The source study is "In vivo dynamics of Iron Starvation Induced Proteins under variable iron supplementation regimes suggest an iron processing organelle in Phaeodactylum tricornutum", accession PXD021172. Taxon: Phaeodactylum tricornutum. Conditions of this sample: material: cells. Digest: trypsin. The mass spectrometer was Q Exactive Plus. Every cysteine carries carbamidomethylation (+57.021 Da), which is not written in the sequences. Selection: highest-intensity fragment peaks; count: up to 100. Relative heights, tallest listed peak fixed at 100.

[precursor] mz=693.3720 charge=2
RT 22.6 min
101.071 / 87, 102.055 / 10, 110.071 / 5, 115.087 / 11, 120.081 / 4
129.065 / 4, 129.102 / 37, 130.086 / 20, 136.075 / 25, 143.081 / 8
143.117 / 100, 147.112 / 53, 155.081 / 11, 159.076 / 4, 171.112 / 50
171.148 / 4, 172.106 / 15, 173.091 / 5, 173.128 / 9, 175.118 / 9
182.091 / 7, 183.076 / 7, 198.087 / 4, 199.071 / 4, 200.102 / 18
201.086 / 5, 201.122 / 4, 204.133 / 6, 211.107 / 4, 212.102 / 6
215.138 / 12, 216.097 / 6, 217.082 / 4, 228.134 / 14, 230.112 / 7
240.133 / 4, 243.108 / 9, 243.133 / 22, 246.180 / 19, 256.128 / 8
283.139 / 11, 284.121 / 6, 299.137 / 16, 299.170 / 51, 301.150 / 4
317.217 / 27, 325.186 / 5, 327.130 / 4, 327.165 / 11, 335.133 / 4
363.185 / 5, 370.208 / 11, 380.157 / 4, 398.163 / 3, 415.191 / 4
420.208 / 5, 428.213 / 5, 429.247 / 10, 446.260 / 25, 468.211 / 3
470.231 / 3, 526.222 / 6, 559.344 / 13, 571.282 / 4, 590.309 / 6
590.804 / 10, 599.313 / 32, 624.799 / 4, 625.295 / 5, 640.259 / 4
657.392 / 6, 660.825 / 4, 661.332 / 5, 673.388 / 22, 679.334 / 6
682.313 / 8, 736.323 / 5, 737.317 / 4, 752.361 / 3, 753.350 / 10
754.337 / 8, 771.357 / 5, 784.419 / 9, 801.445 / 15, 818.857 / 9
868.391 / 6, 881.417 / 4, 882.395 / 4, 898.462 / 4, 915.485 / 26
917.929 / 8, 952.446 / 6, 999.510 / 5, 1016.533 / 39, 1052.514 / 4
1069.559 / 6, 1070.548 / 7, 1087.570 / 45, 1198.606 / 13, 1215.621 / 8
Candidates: {"AVQATNQNLEAVK": "very high"}
Modified residues: none
Calculated monoisotopic mass: 1384.7310 Da
Mass error: -1.2 ppm
Share of listed intensity explained: 71%
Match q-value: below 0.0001
Protein: Prefoldin subunit 5 (PTTT1_LOCUS51950, A0A8J9SGY5)
Position in protein: 130-142
Protein's organism: Phaeodactylum tricornutum
Observed mass: 1384.729 Da
Order not shown by the fragments: A1-V2
Peak assignments:
| m/z | ion |
|---|---|
| 101.071 | imm. Q |
| 102.055 | imm. E |
| 129.102 | y1-H2O |
| 130.086 | y1-NH3 |
| 143.117 | a2 |
| 147.112 | y1 |
| 155.081 | internal AT-H2O |
| 171.112 | b2 |
| 172.106 | internal QA-CO |
| 173.091 | internal AT |
| 183.076 | internal EA-H2O |
| 198.087 | internal TN-H2O |
| 200.102 | internal QA |
| 201.086 | internal EA |
| 215.138 | internal LE-CO |
| 216.097 | internal TN |
| 228.134 | internal VQ |
| 243.108 | internal NQ |
| 243.133 | internal LE |
| 246.180 | y2 |
| 283.139 | internal QAT-H2O |
| 299.170 | b3 |
| 301.150 | internal QAT |
| 317.217 | y3 |
| 370.208 | b4 |
| 415.191 | internal QATN |
| 428.213 | internal NLEA |
| 446.260 | y4 |
| 470.231 | internal NQNL |
| 559.344 | y5 |
| 599.313 | y11-H2O^2 |
| 673.388 | y6 |
| 784.419 | y7-NH3 |
| 801.445 | y7 |
| 898.462 | y8-NH3 |
| 915.485 | y8 |
| 999.510 | y9-NH3 |
| 1016.533 | y9 |
| 1069.559 | y10-H2O |
| 1070.548 | y10-NH3 |
| 1087.570 | y10 |
| 1198.606 | y11-NH3 |
| 1215.621 | y11 |